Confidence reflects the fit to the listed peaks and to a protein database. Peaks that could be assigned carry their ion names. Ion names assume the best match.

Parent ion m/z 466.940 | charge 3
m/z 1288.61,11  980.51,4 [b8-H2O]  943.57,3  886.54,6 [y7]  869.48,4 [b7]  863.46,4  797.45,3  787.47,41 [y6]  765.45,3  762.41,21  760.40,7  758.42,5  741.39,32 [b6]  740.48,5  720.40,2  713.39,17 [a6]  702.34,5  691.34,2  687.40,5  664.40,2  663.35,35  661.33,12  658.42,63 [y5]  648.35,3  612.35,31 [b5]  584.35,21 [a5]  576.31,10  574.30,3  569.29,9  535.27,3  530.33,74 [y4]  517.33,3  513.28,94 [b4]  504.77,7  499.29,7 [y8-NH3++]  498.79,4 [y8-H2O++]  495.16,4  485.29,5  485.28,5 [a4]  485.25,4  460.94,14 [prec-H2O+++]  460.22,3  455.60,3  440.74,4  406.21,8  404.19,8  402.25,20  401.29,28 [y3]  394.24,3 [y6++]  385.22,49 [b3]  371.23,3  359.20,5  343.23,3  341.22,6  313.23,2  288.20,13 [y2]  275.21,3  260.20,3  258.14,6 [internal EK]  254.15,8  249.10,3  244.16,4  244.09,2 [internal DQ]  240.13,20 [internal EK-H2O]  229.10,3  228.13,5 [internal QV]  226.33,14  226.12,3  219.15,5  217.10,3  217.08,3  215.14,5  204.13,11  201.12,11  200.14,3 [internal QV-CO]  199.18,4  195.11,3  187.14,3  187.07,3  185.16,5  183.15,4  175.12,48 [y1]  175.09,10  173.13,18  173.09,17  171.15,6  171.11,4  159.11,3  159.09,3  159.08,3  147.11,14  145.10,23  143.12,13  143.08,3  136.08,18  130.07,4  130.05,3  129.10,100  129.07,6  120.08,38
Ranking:
1. RLDQVEKELLR, 0.99
Formula: C60H107N19O19 | Share of listed intensity explained: 49% | Precursor neutral mass: 1397.798 Da

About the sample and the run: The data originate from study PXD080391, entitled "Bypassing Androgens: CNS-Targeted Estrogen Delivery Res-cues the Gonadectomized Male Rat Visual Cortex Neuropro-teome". The material is from Rattus norvegicus. The study asks how androgen deprivation by orchiectomy changes the visual cortex proteome of male Brown Norway rats. It also tests whether brain-targeted estradiol delivery from DHED prodrug eye drops reverses these changes. The discovery comparison is intact (naive) versus orchiectomized rats, n=5 each; a second set compares orchiectomized rats given DHED or vehicle eye drops for 21 days. Recorded for this sample: strain: Brown Norway; material: visual cortex; treatment: orchiectomy. Digestion enzyme: trypsin. Instrument = Orbitrap Exploris 480.